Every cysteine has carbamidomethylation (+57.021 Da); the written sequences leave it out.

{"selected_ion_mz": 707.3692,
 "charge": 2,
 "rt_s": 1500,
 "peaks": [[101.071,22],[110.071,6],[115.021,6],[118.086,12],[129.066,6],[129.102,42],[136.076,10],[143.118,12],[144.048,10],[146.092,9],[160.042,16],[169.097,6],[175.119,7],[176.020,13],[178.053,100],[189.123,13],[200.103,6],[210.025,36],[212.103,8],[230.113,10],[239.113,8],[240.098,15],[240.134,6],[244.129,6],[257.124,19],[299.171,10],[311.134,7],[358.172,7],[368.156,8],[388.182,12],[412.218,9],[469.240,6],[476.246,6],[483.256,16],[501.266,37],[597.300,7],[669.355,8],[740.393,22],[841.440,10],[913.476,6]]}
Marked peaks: {"y1": 118.09, "y2": 189.12, "y9": 913.48, "b4": 388.18, "b5": 501.27, "b7": 669.36, "b8": 740.39, "b9": 841.44, "y3-H2O": 299.17, "b5-H2O": 483.26, "b9-H2O²⁺": 412.22, "b10-H2O²⁺": 476.25, "PAA internal": 240.13, "AAT internal": 244.13, "TQQ internal": 358.17, "PAATQ internal": 469.24, "PAATQQ internal": 597.30, "Imm-Q": 101.07}
Top candidate: SGDKLPAATQQQAV
Estimated probability: 99%
Modifications: none | Molecular formula: C59H100N18O22 | Theoretical neutral mass: 1412.7260 Da | Bonds covered: 7 of 13 | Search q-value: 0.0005 | Observed mass: 1412.724 Da | Residues the ladder does not order: S1-K4, P6-A7

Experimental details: The material is from Macrostomum lignano. Conditions of this sample: strain: DV1; material: adhesive footprints. The proteins had been digested by trypsin. Fragmentation by HCD; spectra measured on Q Exactive.